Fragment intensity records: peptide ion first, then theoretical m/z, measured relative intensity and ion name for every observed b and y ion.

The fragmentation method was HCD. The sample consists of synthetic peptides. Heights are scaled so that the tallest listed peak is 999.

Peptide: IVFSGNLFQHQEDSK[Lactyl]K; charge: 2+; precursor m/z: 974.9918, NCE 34
147.113 525 y1
213.160 999 b2
347.229 262 y2
434.261 446 y3
795.381 300 y13++
806.389 340 y6
943.448 885 y7
1218.575 497 y9
1502.723 415 y12

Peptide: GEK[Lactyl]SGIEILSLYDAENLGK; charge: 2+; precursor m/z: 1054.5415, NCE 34
147.113 240 y1
187.071 226 b2
204.134 258 y2
317.218 153 y3
387.187 999 b3
431.261 480 y4
474.219 131 b4
500.271 167 b9++
531.241 149 b5
560.304 224 y5
631.341 392 y6
644.325 148 b6
746.368 275 y7
773.368 112 b7
909.431 504 y8
1022.515 225 y9
1109.547 720 y10
1222.631 505 y11
1335.715 287 y12
1464.758 274 y13
1721.896 108 y16

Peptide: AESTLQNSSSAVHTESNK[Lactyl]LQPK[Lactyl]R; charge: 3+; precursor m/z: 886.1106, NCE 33
175.119 745 y1
201.087 826 b2
288.119 176 b3
472.288 999 y3
600.346 417 y4
741.389 250 y11++
956.990 304 y16++
1014.011 628 y17++
1078.041 303 y18++
1114.621 338 y8
1243.664 457 y9
1344.712 704 y10
1481.771 902 y11

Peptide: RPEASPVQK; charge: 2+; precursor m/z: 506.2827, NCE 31
147.113 601 y1
254.161 37 b2
271.140 38 b5++
275.171 490 y2
319.666 249 b6++
369.201 31 b7++
374.240 18 y3
383.204 63 b3
428.232 20 y8++
433.230 34 b8++
454.241 88 b4
541.273 597 b5
558.325 2 y5
629.362 41 y6
638.326 34 b6
737.394 999 b7
855.457 57 y8
865.453 372 b8

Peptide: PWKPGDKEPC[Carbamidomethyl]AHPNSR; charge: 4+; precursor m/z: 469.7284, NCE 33
175.119 48 y1
237.127 168 y4++
262.151 38 y2
284.139 225 b2
305.656 40 y5++
313.480 63 y8+++
341.171 33 b6++
341.175 33 y6++
376.194 124 y3
405.219 41 b7++
412.234 36 b3
421.190 154 y7++
456.542 32 y12+++
468.556 28 b12+++
469.717 467 y8++
473.247 999 y4
488.893 202 y13+++
500.907 23 b13+++
531.591 66 y14+++
598.282 68 b10++
598.285 68 y10++
610.306 186 y5
655.799 25 y11++
681.336 152 b6
681.343 152 y6
684.310 95 y12++
732.836 388 y13++
841.373 66 y7
938.426 416 y8
1067.469 73 y9

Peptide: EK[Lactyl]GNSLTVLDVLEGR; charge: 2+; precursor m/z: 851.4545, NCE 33
175.119 932 y1
232.140 269 y2
330.166 233 b2
361.183 94 y3
387.187 107 b3
474.267 230 y4
501.230 89 b4
573.336 517 y5
671.367 140 b12++
688.362 394 y6
801.446 535 y7
900.515 550 y8
1001.563 999 y9
1114.647 299 y10
1201.679 361 y11
1315.722 146 y12
1372.743 686 y13

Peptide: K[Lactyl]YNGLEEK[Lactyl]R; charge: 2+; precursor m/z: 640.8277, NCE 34
175.119 999 y1
364.187 225 b2
375.235 155 y2
478.230 90 b3
633.320 133 y4
746.404 86 y5
803.426 216 y6
917.469 820 y7
1080.532 436 y8

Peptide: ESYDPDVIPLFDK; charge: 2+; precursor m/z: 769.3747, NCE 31
147.113 44 y1
217.082 145 b2
262.140 97 y2
380.145 8 b3
409.208 149 y3
495.172 27 b4
522.292 252 y4
619.345 999 y5
707.252 3 b6
732.429 188 y6
806.320 8 b7
831.497 88 y7
919.404 11 b8
946.524 71 y8
1043.577 407 y9
1158.604 54 y10
1321.667 27 y11
1391.637 6 b12